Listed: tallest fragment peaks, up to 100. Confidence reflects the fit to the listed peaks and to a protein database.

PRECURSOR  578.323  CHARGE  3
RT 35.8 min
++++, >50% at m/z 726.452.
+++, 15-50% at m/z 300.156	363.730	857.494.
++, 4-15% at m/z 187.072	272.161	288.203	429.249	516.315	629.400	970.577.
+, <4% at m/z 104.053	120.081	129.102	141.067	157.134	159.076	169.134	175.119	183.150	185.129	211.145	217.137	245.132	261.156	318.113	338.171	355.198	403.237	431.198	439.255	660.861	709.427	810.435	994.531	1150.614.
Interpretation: LADLGIGVFTKELDNK
ID confidence: 0.99
Mods: none; Molecular formula: C78H129N19O25; Share of listed intensity explained: 19%; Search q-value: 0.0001; Taxon: Methanococcus maripaludis; Order not shown by the fragments: G5-I6, G7-V8, F9-D14, N15-K16
Explained peaks:
261.156 y2
994.531 y8
1150.614 y10
660.861 y12++
810.435 y15++
185.129 b2
300.156 b3
129.102 y1-H2O
157.134 a2
272.161 a3
120.081 Imm-F
Likely also present: GEIMPIIDLR/2 at m/z 578.83, with y1 175.119, b2 187.072, y2 288.203, b4 431.198, y4 516.315, y5 629.400, y6 726.452, y7 857.494, y8 970.577

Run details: The study's record names Nitratidesulfovibrio vulgaris str. Hildenborough and Methanococcus maripaludis S2. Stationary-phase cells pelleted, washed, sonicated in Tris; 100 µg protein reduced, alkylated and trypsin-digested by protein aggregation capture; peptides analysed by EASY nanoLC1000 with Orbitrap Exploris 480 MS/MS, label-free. Experimental condition: treatment: monoculture; material: whole cells; medium: CCMA medium, anaerobic, 37 °C; time: stationary phase. Digest: trypsin. The measurements used Orbitrap Exploris 480 as the mass spectrometer and HCD for fragmentation.